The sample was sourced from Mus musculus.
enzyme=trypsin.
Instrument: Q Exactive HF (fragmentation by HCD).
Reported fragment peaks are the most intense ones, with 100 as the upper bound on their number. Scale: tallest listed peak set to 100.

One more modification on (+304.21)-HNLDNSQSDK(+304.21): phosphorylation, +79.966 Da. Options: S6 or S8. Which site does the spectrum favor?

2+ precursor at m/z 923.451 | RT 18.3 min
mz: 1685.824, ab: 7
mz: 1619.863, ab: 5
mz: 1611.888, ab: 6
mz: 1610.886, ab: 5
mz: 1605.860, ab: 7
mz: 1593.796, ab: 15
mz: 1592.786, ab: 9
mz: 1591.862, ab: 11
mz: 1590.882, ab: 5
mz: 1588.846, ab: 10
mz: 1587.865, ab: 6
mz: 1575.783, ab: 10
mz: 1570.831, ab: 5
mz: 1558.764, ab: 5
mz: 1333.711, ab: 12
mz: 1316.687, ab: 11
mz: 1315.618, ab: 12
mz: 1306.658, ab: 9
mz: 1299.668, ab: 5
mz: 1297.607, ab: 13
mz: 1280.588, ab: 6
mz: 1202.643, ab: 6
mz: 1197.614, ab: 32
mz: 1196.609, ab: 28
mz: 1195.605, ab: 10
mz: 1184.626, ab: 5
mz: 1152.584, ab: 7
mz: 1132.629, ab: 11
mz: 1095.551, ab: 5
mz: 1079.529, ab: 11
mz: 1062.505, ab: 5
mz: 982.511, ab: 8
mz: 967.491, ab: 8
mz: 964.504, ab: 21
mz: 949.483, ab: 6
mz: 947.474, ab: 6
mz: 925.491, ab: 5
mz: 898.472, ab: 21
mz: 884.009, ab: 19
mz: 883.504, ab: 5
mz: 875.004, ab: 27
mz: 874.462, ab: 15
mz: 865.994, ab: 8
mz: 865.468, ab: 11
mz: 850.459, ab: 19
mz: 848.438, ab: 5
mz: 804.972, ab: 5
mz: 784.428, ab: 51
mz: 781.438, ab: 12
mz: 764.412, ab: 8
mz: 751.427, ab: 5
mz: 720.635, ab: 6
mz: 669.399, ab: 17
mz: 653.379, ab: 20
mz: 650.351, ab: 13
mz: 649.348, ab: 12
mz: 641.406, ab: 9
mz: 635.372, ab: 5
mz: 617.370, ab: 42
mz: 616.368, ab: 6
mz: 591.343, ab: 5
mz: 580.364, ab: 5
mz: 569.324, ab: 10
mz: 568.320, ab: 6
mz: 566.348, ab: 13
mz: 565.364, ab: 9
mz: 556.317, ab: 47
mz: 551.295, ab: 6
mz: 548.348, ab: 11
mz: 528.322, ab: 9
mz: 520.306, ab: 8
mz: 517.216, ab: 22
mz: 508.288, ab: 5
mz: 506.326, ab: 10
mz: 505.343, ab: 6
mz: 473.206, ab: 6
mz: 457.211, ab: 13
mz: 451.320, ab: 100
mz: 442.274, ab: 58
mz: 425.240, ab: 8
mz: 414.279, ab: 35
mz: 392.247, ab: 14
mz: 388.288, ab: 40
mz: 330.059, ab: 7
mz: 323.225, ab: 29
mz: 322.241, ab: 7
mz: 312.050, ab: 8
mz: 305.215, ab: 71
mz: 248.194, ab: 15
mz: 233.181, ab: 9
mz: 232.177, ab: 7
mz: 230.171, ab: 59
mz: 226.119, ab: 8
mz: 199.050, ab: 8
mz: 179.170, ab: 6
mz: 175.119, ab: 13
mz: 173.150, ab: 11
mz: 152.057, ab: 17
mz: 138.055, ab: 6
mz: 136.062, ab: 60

Evidence: y3 at 653.379 and y4 at 781.438. Fits S6. Does not fit S8. Modification site S6, peptide (+304.21)-HNLDNS(+79.97)QSDK(+304.21).

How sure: 99%
Identified fragments:
ion	m/z
y1	451.320
intact tag	305.215
b1	442.274
b4	784.428
b2	556.317
a1	414.279
b5	898.472
y6-H3PO4	964.504
y3	653.379
y5-H3PO4	850.459
b3	669.399
precursor-H3PO4^2	874.462
b9-H3PO4	1297.607
y2	566.348
y4	781.438
y7-H3PO4	1079.529
y9-H3PO4	1306.658
a3	641.406
a2	528.322
y4-NH3	764.412
b6-H3PO4	967.491
b7-H3PO4	1095.551
y3-H2O	635.372